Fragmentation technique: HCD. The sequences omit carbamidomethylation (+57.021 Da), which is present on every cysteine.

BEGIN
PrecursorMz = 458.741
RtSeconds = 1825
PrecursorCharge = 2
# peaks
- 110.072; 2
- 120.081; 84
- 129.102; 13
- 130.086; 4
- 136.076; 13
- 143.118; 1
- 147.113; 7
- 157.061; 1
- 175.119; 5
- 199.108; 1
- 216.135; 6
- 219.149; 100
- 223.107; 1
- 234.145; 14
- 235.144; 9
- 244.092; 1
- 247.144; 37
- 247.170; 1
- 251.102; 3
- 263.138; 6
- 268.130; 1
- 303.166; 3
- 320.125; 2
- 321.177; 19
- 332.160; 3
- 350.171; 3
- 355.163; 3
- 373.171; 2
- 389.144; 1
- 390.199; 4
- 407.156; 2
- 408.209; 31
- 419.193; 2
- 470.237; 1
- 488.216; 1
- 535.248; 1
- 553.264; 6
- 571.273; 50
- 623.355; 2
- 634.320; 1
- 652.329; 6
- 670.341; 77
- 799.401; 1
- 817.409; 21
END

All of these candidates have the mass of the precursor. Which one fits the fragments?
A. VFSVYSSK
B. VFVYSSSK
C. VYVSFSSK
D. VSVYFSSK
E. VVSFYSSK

VFVYSSSK, choice B. Matched b and y ion counts: 6 for A, 8 for B, 5 for C, 4 for D and 4 for E.

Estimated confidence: 0.99
Fragment annotation:
120.081 → F immonium
129.102 → y(1)-H2O
130.086 → y(1)-NH3
136.076 → Y immonium
147.113 → y(1)
216.135 → y(2)-H2O
219.149 → a(2)
223.107 → int(YS-CO)
234.145 → y(2)
235.144 → int(VY-CO)
247.144 → b(2)
251.102 → int(YS)
263.138 → int(VY)
303.166 → y(3)-H2O
321.177 → y(3)
332.160 → int(VYS-H2O)
350.171 → int(VYS)
390.199 → y(4)-H2O
408.209 → y(4)
553.264 → y(5)-H2O
571.273 → y(5)
652.329 → y(6)-H2O
670.341 → y(6)
799.401 → y(7)-H2O
817.409 → y(7)